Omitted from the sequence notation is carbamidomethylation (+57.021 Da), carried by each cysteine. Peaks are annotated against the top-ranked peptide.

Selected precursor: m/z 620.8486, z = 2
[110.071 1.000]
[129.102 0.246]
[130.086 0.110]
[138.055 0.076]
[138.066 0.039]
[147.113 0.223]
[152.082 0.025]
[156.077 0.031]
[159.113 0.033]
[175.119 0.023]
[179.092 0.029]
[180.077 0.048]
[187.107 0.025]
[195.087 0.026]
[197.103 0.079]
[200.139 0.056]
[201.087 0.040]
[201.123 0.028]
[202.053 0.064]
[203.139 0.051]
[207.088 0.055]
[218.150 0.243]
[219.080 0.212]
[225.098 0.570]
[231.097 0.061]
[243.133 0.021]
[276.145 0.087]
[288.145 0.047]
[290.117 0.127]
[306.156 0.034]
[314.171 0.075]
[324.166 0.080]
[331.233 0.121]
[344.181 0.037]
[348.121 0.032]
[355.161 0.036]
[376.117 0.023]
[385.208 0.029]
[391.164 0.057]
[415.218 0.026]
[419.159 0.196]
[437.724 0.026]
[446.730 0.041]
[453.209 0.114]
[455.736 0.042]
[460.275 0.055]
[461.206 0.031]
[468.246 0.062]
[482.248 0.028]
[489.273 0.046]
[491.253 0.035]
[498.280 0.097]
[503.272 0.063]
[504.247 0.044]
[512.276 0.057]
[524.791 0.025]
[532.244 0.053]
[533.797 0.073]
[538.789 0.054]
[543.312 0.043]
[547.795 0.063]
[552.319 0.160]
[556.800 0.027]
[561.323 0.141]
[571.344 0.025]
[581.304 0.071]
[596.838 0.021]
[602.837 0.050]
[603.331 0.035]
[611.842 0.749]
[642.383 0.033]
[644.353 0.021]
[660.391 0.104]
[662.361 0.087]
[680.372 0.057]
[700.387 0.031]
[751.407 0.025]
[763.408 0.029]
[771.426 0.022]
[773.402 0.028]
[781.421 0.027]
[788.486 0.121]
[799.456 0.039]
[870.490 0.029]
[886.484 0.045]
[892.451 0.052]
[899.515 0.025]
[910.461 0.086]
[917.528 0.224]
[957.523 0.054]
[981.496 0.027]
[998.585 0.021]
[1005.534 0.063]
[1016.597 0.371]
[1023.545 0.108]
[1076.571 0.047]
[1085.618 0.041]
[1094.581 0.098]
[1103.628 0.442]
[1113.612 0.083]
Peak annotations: H immonium (110.071), y1-H2O (129.102), y1-NH3 (130.086), y1 (147.113), int(SV-CO) (159.113), int(SV) (187.107), a2 (197.103), y2-H2O (200.139), y2-NH3 (201.123), b2-H2O (207.088), y2 (218.150), b2 (225.098), int(TE) (231.097), int(EL) (243.133), b3-H2O (306.156), int(ELA) (314.171), b3 (324.166), y3 (331.233), int(TEL) (344.181), int(TELA) (415.218), b8-H2O 2+ (446.730), b4 (453.209), b8 2+ (455.736), y4 (460.275), b9-H2O 2+ (503.272), b9 2+ (512.276), b10-H2O 2+ (538.789), y5-H2O (543.312), b10 2+ (547.795), y10 2+ (552.319), y5 (561.323), b5 (581.304), prec-H2O 2+ (611.842), y6-H2O (642.383), y6 (660.391), b6-H2O (662.361), b6 (680.372), b7-H2O (763.408), b7 (781.421), y7 (788.486), b8-H2O (892.451), y8-H2O (899.515), b8 (910.461), y8 (917.528), y9-H2O (998.585), b9-H2O (1005.534), y9 (1016.597), b9 (1023.545), b10-H2O (1076.571), y10-H2O (1085.618), b10 (1094.581), y10 (1103.628)
Putative peptide: HSVEKVTELAK
Posterior probability: 99%
Modified residues: none; Molecular formula: C54H93N15O18; Theoretical neutral mass: 1239.6823 Da; Cleavages seen: 10 of 10; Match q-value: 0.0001; Neutral mass: 1239.683 Da; Order not fixed by the main ion series: none

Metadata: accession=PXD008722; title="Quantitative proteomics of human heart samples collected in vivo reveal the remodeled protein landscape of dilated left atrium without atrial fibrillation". Sample source (organism): Homo sapiens. Experimental condition: material: right atrium biopsy; clinical group: mitral valve regurgitation; fraction: 5. The enzyme used for digestion was trypsin. Data were collected with HCD fragmentation on Q Exactive.